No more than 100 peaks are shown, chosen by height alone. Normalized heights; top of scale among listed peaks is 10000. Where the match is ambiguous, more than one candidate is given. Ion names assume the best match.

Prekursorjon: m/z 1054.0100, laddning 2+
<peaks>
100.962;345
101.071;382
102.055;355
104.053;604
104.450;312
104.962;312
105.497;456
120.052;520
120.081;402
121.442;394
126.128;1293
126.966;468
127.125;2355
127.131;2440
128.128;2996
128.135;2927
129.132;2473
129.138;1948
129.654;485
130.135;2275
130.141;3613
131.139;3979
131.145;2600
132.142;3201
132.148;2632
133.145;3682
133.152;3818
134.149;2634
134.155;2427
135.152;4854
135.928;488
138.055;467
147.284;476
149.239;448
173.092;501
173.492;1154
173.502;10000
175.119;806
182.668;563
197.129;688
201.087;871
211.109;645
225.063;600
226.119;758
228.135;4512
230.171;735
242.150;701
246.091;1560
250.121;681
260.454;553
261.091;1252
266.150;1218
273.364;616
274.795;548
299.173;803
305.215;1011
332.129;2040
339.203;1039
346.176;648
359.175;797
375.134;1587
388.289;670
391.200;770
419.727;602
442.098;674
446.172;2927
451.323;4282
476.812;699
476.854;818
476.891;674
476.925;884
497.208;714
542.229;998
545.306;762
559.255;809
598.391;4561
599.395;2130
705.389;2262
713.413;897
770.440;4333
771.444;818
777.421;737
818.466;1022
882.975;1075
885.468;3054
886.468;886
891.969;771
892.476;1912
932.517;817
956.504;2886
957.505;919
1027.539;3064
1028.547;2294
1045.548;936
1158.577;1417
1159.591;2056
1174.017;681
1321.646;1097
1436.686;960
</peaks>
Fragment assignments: y1+ +K[TMTpro] at 451.323, y2+ +F at 598.391, y3+ +D at 713.413, y4+ +G at 770.440, y5+ +D at 885.468, y6+ +A at 956.504, y7+ +A at 1027.539, y8+ +M at 1158.577, y9+ +Y at 1321.646, b2+ +LN at 228.135, b3+ +M at 359.175, b5+ +EA at 559.255, b2-NH3+ at 211.109, b5-NH3+ at 542.229, int. AIN at 299.173, int. MEA at 332.129, int. NME at 375.134, int. INY at 391.200, int. NMEA at 446.172, immonium E at 102.055, immonium M at 104.053, immonium F at 120.081, tag ion at 305.215, reporter at 126.128, reporter at 127.125, reporter at 127.131, reporter at 128.128, reporter at 128.135, reporter at 129.132, reporter at 129.138, reporter at 130.135, reporter at 130.141, reporter at 131.139, reporter at 131.145, reporter at 132.142, reporter at 132.148, reporter at 133.145, reporter at 133.152, reporter at 134.149, reporter at 134.155, reporter at 135.152, y2+ iso1 at 599.395, y4+ iso1 at 771.444, y5+ iso1 at 886.468, y6+ iso1 at 957.505, y7+ iso1 at 1028.547
Proposed sequence: LNMEAINYMAADGDFK[TMTpro]
Confidence: very strong
Mods: a TMTpro tag on K16; Calculated mass: 2106.0087 Da; Precursor error: -1.5 ppm; Bonds covered: 12 of 15; Protein: Galectin-1 (Lgals1, P16045); Position in protein: 113-128

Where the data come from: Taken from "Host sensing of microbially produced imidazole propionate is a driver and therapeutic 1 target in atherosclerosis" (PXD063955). Sample origin: Mus musculus. The protein sample was treated with trypsin for digestion. Acquisition details: instrument Orbitrap Fusion, fragmentation HCD.